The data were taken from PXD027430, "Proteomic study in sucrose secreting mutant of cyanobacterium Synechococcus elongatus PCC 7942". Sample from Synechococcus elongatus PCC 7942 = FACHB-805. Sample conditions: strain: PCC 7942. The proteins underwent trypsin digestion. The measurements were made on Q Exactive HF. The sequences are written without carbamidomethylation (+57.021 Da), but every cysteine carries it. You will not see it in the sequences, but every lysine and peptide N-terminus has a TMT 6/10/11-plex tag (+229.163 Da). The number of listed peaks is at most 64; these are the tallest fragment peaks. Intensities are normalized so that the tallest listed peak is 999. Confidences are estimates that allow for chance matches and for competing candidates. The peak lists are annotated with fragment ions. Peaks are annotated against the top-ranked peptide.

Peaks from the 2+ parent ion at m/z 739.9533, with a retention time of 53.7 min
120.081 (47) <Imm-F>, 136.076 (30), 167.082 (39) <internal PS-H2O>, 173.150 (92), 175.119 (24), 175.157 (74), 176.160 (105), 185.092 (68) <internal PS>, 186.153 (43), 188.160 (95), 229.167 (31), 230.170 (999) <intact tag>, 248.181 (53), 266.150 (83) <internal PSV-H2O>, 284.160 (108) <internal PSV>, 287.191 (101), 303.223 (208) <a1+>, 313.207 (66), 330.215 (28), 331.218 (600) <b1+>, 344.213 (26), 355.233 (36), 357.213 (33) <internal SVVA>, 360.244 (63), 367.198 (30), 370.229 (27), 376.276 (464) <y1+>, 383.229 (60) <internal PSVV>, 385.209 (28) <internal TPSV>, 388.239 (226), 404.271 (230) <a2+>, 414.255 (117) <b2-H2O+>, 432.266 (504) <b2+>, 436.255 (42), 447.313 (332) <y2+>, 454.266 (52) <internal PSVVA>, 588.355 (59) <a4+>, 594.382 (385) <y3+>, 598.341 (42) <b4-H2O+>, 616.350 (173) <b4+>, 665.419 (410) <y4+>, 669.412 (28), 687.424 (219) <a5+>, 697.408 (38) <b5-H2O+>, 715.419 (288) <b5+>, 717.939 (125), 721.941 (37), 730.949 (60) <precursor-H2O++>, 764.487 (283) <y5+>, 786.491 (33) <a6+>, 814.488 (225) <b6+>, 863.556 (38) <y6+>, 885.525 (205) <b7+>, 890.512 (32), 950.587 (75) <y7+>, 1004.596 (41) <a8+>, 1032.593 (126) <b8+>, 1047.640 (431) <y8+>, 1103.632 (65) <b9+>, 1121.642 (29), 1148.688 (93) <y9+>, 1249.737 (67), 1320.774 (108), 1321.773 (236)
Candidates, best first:
- TTPSVVAFAK: 0.99
Modifications: only the fixed ones; Calculated monoisotopic mass: 1477.8910 Da; Precursor error: +0.7 ppm; Share of listed intensity explained: 80%; Bonds covered: 9 of 9; Neutral mass: 1477.892 Da; Order taken from the database: none